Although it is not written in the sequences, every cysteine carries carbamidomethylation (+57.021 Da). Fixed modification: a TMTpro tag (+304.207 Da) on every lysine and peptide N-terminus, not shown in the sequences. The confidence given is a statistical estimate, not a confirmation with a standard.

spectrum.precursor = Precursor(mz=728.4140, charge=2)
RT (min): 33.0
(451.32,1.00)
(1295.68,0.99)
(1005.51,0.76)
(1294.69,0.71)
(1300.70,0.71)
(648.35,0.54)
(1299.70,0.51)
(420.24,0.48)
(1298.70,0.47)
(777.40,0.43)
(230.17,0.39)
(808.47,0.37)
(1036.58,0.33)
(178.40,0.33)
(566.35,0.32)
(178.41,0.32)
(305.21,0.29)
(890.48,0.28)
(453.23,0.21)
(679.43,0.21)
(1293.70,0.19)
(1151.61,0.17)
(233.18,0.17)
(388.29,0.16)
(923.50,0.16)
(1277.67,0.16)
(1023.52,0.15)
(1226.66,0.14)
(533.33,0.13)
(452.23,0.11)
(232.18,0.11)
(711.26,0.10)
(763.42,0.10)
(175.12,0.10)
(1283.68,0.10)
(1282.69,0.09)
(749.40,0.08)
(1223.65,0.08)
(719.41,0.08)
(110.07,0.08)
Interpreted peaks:
* 451.32 = y1 +K
* 566.35 = y2 +D
* 679.43 = y3 +L
* 808.47 = y4 +E
* 923.50 = y5 +D
* 1036.58 = y6 +L
* 420.24 = b1 +D
* 533.33 = b2 +L
* 648.35 = b3 +D
* 777.40 = b4 +E
* 890.48 = b5 +L
* 1005.51 = b6 +D
* 749.40 = a4
* 719.41 = precursor-H2O^2+
* 305.21 = tag ion
Peptide call: DLDELDK
Posterior probability: 99%
Formula: C51[13C]14H108N10[15N]4O22
Error: +1.4 ppm
Bonds covered: 6 of 6
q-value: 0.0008
Order not fixed by the main ion series: none

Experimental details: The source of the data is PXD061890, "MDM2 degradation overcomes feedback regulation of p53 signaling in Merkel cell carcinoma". The specimen is from Homo sapiens. Digest: trypsin. MS instrument: Orbitrap Fusion Lumos | fragmentation: HCD.